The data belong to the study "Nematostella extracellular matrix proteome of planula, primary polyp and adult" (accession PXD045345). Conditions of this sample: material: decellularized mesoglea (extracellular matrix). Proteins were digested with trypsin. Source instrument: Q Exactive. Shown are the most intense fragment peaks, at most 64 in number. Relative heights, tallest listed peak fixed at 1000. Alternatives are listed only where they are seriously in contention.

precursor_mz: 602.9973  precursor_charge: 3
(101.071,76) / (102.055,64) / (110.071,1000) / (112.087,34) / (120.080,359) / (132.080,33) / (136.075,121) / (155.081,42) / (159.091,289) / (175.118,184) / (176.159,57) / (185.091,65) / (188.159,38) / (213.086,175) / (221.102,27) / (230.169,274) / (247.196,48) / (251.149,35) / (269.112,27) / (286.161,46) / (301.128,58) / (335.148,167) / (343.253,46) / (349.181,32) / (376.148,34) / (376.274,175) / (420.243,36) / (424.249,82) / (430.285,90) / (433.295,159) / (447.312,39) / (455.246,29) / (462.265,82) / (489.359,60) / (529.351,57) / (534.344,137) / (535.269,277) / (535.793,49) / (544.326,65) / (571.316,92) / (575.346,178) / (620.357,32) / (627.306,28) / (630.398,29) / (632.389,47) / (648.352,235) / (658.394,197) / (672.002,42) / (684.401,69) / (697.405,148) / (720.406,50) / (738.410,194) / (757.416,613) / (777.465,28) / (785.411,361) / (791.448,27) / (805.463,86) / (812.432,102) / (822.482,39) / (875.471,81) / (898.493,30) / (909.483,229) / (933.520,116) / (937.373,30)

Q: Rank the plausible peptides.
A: (tmt)-W(kyn)DLHLPDYTGK(tmt)
Conf.: 90%

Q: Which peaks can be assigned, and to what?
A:
110.071,Imm-H
757.416,a4
785.411,b4
159.091,Imm-W
535.269,b2
230.169,whole tag
648.352,b3
909.483,y6
213.086,internal PD
376.274,y1
433.295,y2
697.405,y4
534.344,y3
136.075,Imm-Y
812.432,y5
571.316,y8-H2O++
185.091,internal PD-CO
420.243,b1
251.149,internal LH
376.148,internal PDY
620.357,a3
898.493,b5
455.246,y6++